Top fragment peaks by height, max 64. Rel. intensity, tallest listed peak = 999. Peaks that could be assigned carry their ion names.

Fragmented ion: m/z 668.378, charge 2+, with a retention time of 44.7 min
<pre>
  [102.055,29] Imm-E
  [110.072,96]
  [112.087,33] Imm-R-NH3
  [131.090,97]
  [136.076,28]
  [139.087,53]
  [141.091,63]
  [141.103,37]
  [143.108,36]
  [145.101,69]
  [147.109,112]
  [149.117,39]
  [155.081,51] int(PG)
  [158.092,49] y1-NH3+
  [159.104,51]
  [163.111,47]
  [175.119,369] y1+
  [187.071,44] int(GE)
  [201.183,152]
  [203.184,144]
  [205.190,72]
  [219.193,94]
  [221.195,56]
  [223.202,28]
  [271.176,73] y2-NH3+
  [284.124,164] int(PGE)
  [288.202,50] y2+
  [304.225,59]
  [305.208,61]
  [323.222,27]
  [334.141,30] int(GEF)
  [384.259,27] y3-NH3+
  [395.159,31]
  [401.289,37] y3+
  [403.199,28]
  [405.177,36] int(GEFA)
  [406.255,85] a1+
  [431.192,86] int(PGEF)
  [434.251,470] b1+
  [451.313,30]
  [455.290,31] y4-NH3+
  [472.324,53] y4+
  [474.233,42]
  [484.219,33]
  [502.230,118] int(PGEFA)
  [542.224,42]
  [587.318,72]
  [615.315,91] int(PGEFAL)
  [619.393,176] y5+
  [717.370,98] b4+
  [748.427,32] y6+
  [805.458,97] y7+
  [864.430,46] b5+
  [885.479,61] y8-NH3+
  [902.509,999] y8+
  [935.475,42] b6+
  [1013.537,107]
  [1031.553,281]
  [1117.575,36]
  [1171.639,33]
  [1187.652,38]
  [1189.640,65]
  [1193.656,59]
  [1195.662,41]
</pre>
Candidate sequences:
* (+304.21)-EPGEFALLR	0.99
Modifications: an iTRAQ 8-plex tag on the N-terminus
Chemical formula: C54[13C]7H98N15[15N]O17
Share of listed intensity explained: 60%
Backbone bonds with an ion: 8 of 8
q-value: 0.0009
Residues the ladder does not order: none

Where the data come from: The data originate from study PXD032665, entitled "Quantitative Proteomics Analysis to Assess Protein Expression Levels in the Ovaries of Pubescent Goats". Derived from Capra hircus. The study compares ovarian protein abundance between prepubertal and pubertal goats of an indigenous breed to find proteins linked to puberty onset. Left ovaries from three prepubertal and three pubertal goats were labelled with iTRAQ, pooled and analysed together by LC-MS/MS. Recorded for this sample: strain: Anhui white goat; material: ovary; itraq mix: prepubertal and pubertal ovaries. Proteins were digested with trypsin. Acquisition instrument: Q Exactive HF.